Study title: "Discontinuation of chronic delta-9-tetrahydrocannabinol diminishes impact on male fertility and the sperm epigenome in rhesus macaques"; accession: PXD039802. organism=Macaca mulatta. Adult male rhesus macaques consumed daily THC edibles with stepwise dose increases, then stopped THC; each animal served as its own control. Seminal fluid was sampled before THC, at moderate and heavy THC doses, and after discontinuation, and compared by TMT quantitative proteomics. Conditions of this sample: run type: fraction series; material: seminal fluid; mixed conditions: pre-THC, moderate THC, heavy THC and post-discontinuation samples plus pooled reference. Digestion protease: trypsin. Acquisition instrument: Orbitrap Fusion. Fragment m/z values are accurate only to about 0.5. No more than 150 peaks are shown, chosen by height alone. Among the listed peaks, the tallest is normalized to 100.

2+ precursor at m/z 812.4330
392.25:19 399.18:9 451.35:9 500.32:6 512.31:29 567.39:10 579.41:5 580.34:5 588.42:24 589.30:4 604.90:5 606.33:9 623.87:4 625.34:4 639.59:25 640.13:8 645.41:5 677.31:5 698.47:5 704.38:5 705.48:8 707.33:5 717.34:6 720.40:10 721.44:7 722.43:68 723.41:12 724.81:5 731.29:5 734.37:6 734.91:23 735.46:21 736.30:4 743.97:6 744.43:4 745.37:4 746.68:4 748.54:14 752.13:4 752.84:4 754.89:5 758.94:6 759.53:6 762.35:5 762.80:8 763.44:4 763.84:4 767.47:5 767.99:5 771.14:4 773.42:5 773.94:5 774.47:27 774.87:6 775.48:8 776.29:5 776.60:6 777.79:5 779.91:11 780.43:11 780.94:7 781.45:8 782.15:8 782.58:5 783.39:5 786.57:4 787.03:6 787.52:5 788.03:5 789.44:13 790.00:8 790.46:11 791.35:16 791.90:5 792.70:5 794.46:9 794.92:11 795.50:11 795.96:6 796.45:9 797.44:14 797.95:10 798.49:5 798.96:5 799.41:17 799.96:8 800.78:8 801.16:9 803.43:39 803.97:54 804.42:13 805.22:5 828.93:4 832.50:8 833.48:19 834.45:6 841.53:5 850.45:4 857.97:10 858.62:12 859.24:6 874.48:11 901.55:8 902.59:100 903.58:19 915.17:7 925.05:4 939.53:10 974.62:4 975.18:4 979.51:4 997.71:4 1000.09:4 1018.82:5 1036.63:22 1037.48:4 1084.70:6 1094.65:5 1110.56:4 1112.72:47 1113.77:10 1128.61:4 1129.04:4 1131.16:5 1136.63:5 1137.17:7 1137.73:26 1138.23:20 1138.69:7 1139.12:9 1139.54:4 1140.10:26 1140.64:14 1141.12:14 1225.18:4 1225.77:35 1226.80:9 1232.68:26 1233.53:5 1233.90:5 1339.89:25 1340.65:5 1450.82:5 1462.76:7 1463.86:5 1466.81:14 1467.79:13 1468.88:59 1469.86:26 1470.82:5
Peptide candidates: {"(tmtpro)-SPVGEQPILNEH": "almost certain"}
Elemental formula: C65[13C]7H115N17[15N]2O23
Explained intensity: 41%
Bond coverage: 10 of 11
Order not fixed by the main ion series: P2-V3
Marked peaks: 399.18 is y3, 512.31 is y4, 625.34 is y5, 722.43 is y6, 850.45 is y7, 979.51 is y8, 1036.63 is y9, 1232.68 is y11, 392.25 is b1, 588.42 is b3, 645.41 is b4, 774.47 is b5, 902.59 is b6, 1112.72 is b8, 1225.77 is b9, 1339.89 is b10, 1468.88 is b11, 704.38 is y6-H2O, 832.50 is y7-H2O, 833.48 is y7-NH3, 1094.65 is b8-H2O, 1450.82 is b11-H2O, 803.43 is precursor-H2O^2+, 589.30 is b3 isotope, 723.41 is y6 isotope, 834.45 is y7-NH3 isotope, 903.58 is b6 isotope, 1037.48 is y9 isotope, 1113.77 is b8 isotope, 1226.80 is b9 isotope, 1233.53 is y11 isotope, 1469.86 is b11 isotope